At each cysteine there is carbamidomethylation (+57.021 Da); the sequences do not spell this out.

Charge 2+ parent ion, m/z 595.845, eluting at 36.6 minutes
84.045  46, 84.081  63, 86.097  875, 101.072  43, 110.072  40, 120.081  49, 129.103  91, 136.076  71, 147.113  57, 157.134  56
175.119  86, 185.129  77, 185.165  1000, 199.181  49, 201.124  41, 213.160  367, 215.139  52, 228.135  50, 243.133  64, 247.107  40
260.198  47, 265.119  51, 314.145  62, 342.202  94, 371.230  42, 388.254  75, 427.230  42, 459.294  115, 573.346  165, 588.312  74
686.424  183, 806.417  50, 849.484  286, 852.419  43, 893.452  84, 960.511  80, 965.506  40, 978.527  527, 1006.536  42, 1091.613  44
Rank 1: VIEYLNAQLK, 0.99
Monoisotopic mass: 1189.6707 Da
Share of listed intensity explained: 82%
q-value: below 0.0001
Observed mass: 1189.675 Da
Explained peaks: y1+ = 147.113, y2+ = 260.198, y3+ = 388.254, y4+ = 459.294, y6+ = 686.424, y7+ = 849.484, y8+ = 978.527, y9+ = 1091.613, b2+ = 213.160, b3+ = 342.202, y1-H2O+ = 129.103, y3-NH3+ = 371.230, y8-H2O+ = 960.511, a2+ = 185.165, internal IE-CO = 215.139, internal LN = 228.135, internal IE = 243.133, internal NAQ = 314.145, internal LNAQ = 427.230, immonium E-H2O = 84.045, immonium K-NH3 = 84.081, immonium L/I = 86.097, immonium Q = 101.072, immonium Y = 136.076

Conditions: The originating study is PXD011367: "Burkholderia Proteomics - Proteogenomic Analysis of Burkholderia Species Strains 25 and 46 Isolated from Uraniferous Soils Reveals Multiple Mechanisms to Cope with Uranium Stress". Species of origin: Burkholderia sp. H5.7(2011). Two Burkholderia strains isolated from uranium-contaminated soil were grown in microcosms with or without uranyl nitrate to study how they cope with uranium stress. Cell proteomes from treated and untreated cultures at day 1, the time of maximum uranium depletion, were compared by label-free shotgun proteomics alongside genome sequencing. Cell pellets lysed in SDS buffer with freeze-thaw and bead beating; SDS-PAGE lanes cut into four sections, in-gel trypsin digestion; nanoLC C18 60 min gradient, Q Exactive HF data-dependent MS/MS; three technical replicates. The sample: strain: SRS-46; genome: SAMN08567954; material: cells; treatment: untreated (no uranium); dose: 0 µM uranium; time: 1 day; medium: 4 M medium with 0.04% yeast extract. Protein cleavage by trypsin.